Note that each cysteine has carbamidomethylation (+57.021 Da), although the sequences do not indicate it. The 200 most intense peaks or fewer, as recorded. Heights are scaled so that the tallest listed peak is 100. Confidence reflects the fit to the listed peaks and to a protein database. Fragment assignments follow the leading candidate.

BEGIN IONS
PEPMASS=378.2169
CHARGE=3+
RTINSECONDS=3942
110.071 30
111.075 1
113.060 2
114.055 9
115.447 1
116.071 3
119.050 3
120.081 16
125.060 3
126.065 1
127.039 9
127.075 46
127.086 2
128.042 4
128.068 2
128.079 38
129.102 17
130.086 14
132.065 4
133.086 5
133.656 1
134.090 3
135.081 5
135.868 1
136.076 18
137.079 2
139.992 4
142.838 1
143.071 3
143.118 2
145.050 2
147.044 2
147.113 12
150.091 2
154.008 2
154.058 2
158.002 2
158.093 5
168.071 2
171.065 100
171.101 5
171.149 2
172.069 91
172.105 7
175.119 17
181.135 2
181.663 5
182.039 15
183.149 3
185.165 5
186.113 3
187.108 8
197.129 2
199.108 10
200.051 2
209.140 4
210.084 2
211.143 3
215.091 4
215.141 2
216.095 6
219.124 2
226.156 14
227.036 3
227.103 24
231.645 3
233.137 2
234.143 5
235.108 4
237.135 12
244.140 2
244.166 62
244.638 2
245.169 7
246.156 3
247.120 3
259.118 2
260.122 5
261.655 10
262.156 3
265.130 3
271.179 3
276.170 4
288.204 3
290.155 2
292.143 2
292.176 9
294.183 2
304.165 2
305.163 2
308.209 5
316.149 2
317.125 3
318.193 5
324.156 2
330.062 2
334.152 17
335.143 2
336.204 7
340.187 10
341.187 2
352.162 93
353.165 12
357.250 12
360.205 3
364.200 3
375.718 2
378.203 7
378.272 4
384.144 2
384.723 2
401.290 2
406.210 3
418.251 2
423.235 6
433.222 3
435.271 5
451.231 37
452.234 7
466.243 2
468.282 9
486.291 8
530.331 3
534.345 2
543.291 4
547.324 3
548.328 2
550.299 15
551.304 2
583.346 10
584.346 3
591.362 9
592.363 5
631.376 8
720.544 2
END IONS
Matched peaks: 147.113 y(1) +K, 244.166 y(2) +P, 357.250 y(3) +L, 486.291 y(4) +E, 583.346 y(5) +P, 292.176 y(5)++, 352.162 b(3) +DVH, 451.231 b(4) +V, 550.299 b(5) +V, 129.102 y(1)-H2O, 130.086 y(1)-NH3, 226.156 y(2)-H2O, 468.282 y(4)-H2O, 334.152 b(3)-H2O, 433.222 b(4)-H2O, 187.108 a(2), 423.235 a(4), 336.204 int. VHV, 340.187 int. PEL, 435.271 int. VHVV, 110.071 imm H, 111.075 imm H iso1, 245.169 y(2) iso1, 341.187 int. PEL iso1, 353.165 b(3) iso1, 452.234 b(4) iso1, 551.304 b(5) iso1, 584.346 y(5) iso1
Putative peptide: DVHVVPELPK (confidence 0.99)
Mods: none; Mass error: +0.1 ppm; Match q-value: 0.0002; Protein match: Acetyl-coenzyme A synthetase (acsA, P9WQD1); Taxon: Mycobacterium tuberculosis; Precursor neutral mass: 1131.629 Da

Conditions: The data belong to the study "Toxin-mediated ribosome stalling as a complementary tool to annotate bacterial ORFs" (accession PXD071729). The biological source of the sample is Mycobacterium tuberculosis H37Rv. The enzyme used for digestion was trypsin. Data were collected on Orbitrap Eclipse.